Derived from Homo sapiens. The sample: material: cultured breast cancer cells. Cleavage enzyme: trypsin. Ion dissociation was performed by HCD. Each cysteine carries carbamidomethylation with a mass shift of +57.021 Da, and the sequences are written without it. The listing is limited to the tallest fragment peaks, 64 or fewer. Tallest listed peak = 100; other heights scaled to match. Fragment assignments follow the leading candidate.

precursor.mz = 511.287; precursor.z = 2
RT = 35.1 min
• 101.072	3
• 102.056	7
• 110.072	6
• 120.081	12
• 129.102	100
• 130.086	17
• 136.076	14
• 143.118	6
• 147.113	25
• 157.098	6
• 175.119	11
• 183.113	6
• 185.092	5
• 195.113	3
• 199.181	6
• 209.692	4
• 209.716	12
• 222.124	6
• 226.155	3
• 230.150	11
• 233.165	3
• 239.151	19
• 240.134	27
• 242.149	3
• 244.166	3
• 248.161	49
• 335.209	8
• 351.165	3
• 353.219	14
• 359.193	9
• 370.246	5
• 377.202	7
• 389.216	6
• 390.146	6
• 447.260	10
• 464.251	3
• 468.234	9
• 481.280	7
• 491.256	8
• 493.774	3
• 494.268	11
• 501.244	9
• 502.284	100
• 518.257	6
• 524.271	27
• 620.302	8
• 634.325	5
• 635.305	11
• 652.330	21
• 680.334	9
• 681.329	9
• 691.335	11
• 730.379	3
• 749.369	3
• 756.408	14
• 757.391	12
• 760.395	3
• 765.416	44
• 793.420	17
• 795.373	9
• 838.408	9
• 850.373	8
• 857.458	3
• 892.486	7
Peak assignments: 147.113 y1 +K, 248.161 y2 +T, 377.202 y3 +E, 524.271 y4 +F, 652.330 y5 +Q, 765.416 y6 +L, 447.260 y7++ +K, 370.246 b3 +QKL, 129.102 y1-H2O, 130.086 y1-NH3, 230.150 y2-H2O, 359.193 y3-H2O, 634.325 y5-H2O, 635.305 y5-NH3, 239.151 b2-H2O, 240.134 b2-NH3, 353.219 b3-NH3, 481.280 b4-NH3, 756.408 b6-H2O, 757.391 b6-NH3, 857.458 b7-H2O, 101.072 a1, 502.284 parent-H2O++, 242.149 int(LQ), 389.216 int(LQF), 102.056 imm(E), 120.081 imm(F)
Best hit: QKLQFETK
Assignment confidence: 99%
PTMs: none
Backbone bonds with an ion: 7 of 7
From protein: Transmembrane protein 94 (TMEM94, Q12767)
Position in protein: 1342-1349
Taxon: Homo sapiens